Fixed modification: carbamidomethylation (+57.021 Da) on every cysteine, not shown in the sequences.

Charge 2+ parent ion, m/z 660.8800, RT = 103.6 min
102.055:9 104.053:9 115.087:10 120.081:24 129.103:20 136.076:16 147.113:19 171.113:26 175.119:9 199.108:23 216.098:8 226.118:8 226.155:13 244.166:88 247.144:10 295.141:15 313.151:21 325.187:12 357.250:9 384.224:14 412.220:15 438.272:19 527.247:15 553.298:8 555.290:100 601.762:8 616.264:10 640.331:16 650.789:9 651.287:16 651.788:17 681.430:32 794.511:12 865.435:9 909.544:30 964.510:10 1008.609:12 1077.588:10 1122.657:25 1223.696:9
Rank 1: PTNVDLPQVIPK
Match confidence: 0.99
Modifications: none | Chemical formula: C60H101N15O18 | Calculated mass: 1319.7449 Da | Precursor error: +0.4 ppm | Bond coverage: 10 of 11 | Taxon: Homo sapiens | Measured neutral mass: 1319.745 Da
Peak labels:
102.055 9 none
104.053 9 none
115.087 10 none
120.081 24 none
129.103 20 y1-H2O
136.076 16 none
147.113 19 y1
171.113 26 a2
175.119 9 none
199.108 23 b2
216.098 8 internal-TN
226.118 8 internal-PQ
226.155 13 y2-H2O
244.166 88 y2
247.144 10 none
295.141 15 b3-H2O
313.151 21 b3
325.187 12 internal-PQV
357.250 9 y3
384.224 14 a4
412.220 15 b4
438.272 19 internal-LPQV
527.247 15 b5
553.298 8 none
555.290 100 none
601.762 8 none
616.264 10 none
640.331 16 b6
650.789 9 none
651.287 16 none
651.788 17 none
681.430 32 y6
794.511 12 y7
865.435 9 b8
909.544 30 y8
964.510 10 b9
1008.609 12 y9
1077.588 10 b10
1122.657 25 y10
1223.696 9 y11

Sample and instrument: Source species: Homo sapiens. Sample details: strain: K562; material: nuclear fraction; extract: total protein; method: nanoLC-MS/MS Q Exactive Plus, data-dependent. Precursor fragmentation: HCD.